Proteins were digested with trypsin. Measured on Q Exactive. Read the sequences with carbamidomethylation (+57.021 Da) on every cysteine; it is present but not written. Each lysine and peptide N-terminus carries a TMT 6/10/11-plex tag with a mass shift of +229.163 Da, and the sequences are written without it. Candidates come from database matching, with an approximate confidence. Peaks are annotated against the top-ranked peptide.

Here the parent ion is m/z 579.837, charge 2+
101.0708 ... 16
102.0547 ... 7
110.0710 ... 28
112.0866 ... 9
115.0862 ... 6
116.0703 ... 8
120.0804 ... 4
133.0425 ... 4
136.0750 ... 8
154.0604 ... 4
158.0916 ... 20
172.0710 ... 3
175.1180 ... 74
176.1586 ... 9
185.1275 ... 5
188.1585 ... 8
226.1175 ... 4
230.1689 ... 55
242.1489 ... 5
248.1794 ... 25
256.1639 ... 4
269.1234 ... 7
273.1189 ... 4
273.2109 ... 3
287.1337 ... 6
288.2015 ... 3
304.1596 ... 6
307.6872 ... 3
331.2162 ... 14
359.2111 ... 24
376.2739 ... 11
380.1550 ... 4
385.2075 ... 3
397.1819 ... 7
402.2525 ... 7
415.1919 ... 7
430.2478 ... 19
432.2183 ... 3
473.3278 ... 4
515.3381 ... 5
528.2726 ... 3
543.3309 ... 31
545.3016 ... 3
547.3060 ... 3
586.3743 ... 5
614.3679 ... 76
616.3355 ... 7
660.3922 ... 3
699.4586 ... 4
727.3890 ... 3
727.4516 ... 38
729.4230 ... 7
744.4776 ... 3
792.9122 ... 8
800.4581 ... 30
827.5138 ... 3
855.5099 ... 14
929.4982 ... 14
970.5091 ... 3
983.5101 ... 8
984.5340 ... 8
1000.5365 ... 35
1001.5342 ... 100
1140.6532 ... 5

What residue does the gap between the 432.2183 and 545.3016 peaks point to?
Measured gap 113.0833 versus residue mass 113.0841: a match to leucine or isoleucine (L/I).

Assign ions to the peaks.
175.1180,y1
304.1596,y2
432.2183,y3
545.3016,y4
616.3355,y5
729.4230,y6
800.4581,y7
359.2111,b1
430.2478,b2
543.3309,b3
614.3679,b4
727.4516,b5
855.5099,b6
158.0916,y1-17
287.1337,y2-17
415.1919,y3-17
528.2726,y4-17
331.2162,a1
402.2525,a2
515.3381,a3
586.3743,a4
699.4586,a5
827.5138,a6
185.1275,int(AL)
242.1489,int(LQ)
256.1639,int(ALA)
101.0708,imm(Q)
102.0547,imm(E)
112.0866,imm(R-17)
230.1689,intact tag

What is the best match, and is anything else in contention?
EALALQER - confident

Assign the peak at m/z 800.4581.
The ion observed at m/z 800.4581 is y7. It represents the last 7 residues (ALALQER), charge 1+.